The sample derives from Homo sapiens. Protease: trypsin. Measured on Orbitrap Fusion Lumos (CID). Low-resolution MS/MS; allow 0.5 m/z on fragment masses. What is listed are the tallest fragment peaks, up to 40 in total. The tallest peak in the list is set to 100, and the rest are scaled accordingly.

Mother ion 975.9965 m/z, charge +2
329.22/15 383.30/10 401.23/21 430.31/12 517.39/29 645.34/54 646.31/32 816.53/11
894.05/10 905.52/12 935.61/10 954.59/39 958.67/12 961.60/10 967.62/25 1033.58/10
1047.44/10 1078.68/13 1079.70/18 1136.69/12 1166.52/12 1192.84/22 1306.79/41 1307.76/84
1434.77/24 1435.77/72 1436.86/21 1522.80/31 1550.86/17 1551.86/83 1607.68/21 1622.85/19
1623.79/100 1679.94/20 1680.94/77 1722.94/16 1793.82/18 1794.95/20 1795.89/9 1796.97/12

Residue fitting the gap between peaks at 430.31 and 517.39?
Spacing 87.08 -> serine (S), residue mass 87.03.

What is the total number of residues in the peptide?
The peptide is 15 residues long.

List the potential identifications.
(tmt)-VTSPTTYVLDEDEPR
Conf.: 99%

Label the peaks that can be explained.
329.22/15[b1] 383.30/10[y3-H2O] 401.23/21[y3] 430.31/12[b2] 517.39/29[b3] 645.34/54[y5] 646.31/32[unassigned] 816.53/11[b6]
894.05/10[unassigned] 905.52/12[unassigned] 935.61/10[unassigned] 954.59/39[unassigned] 958.67/12[unassigned] 961.60/10[b7-H2O] 967.62/25[unassigned] 1033.58/10[unassigned]
1047.44/10[unassigned] 1078.68/13[b8] 1079.70/18[unassigned] 1136.69/12[unassigned] 1166.52/12[unassigned] 1192.84/22[unassigned] 1306.79/41[b10] 1307.76/84[unassigned]
1434.77/24[y12] 1435.77/72[b11] 1436.86/21[b11 iso1] 1522.80/31[unassigned] 1550.86/17[b12] 1551.86/83[unassigned] 1607.68/21[unassigned] 1622.85/19[y14]
1623.79/100[unassigned] 1679.94/20[b13] 1680.94/77[unassigned] 1722.94/16[unassigned] 1793.82/18[unassigned] 1794.95/20[unassigned] 1795.89/9[unassigned] 1796.97/12[unassigned]

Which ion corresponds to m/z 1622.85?
You are looking at y14 at m/z 1622.85, which corresponds to the last 14 residues (TSPTTYVLDEDEPR), charge 1+.